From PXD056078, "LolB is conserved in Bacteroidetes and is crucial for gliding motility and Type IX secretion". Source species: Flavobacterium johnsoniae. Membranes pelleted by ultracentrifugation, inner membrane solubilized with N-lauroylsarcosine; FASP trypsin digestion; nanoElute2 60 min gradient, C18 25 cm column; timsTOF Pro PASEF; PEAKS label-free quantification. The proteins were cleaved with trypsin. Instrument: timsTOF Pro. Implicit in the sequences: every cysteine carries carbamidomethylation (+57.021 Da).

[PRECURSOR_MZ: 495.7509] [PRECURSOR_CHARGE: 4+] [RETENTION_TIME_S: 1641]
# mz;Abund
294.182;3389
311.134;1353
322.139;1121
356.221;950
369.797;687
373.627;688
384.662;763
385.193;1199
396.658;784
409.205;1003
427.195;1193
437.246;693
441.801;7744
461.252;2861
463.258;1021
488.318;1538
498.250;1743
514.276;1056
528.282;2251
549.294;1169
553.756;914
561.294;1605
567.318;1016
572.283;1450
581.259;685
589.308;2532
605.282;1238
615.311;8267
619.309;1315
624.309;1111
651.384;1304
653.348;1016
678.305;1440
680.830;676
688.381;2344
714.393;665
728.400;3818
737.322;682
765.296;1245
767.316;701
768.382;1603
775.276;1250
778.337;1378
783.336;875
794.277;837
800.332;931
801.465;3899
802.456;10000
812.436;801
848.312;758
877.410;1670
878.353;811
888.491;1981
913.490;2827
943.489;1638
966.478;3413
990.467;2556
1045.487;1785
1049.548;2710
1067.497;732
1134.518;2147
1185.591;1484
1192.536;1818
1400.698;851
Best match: GQAISHKEDNATLSAYFK [90%]
Formula: C87H134N24O29; Theoretical neutral mass: 1978.9749 Da; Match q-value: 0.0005; Observed mass: 1978.974 Da
What each peak is:
ion	m/z
y5	615.311
y6	728.400
b9	966.478
y2	294.182
y4	528.282
b11-NH3	1134.518
int SAY	322.139
Looks chimeric with: TSIVQGAWK, 2+, precursor 495.28. Ions: y4 461.252, y5 589.308, y6 688.381, y7 801.465, y8 888.491